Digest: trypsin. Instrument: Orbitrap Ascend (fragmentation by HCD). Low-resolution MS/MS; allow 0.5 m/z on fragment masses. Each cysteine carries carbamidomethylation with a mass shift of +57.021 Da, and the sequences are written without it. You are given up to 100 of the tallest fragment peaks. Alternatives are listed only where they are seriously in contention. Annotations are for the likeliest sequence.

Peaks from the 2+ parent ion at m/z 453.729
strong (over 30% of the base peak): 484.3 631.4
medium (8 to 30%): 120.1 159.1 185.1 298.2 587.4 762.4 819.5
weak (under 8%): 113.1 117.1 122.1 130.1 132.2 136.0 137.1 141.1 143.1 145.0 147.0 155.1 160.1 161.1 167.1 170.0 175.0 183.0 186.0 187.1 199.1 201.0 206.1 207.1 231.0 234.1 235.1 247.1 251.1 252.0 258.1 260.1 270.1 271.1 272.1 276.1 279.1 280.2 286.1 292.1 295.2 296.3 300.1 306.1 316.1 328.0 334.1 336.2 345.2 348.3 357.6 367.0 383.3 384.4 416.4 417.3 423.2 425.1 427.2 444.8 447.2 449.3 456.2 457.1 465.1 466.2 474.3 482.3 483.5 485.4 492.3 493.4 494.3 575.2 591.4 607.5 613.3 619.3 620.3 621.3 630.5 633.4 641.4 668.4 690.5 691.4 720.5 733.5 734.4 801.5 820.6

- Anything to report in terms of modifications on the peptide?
  Yes, record a heavy SILAC label on R7.

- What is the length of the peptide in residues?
  A total of 7 residues.

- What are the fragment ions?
  185.1: y1, 298.2: y2, 484.3: y3, 631.4: y4, 762.4: y5, 819.5: y6, 145.0: b2, 276.1: b3, 423.2: b4, 167.1: y1-H2O, 280.2: y2-H2O, 466.2: y3-H2O, 613.3: y4-H2O, 258.1: b3-H2O, 117.1: a2, 120.1: imm(F), 159.1: imm(W), 485.4: y3 M+1, 820.6: y6 M+1

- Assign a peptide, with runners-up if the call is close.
  #1 SGMFWLR(+10) (confidence 0.99)

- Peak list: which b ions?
  b2, b3 and b4.

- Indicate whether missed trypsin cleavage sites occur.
  No missed sites.